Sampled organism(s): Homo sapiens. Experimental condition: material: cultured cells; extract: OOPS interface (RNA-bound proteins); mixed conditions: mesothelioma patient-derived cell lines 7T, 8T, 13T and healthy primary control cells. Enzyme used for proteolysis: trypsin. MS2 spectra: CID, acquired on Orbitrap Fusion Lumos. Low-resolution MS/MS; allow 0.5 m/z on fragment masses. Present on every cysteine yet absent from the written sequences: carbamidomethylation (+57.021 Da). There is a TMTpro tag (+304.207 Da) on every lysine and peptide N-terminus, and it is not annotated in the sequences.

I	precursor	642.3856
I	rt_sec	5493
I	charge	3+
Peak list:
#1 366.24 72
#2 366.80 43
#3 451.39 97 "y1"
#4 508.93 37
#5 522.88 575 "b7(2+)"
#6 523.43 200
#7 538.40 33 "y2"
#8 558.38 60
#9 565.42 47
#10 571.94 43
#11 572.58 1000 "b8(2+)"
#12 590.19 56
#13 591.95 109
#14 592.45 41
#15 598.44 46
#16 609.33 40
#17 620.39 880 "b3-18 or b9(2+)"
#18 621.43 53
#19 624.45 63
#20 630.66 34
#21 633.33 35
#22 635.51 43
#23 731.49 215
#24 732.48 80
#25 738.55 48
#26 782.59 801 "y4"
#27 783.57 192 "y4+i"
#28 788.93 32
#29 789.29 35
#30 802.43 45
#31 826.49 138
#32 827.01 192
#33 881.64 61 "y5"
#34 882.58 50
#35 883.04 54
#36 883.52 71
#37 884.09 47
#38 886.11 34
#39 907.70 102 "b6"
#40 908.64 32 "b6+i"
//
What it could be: {"AVYIGVHVPFSK": 0.90}
Modified residues: only the fixed ones | Bonds covered: 5 of 11 | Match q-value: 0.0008 | Protein: Sodium bicarbonate cotransporter 3 (SLC4A7, Q9Y6M7) | Position in protein: 42-53 | Species: Homo sapiens | Neutral mass: 1924.135 Da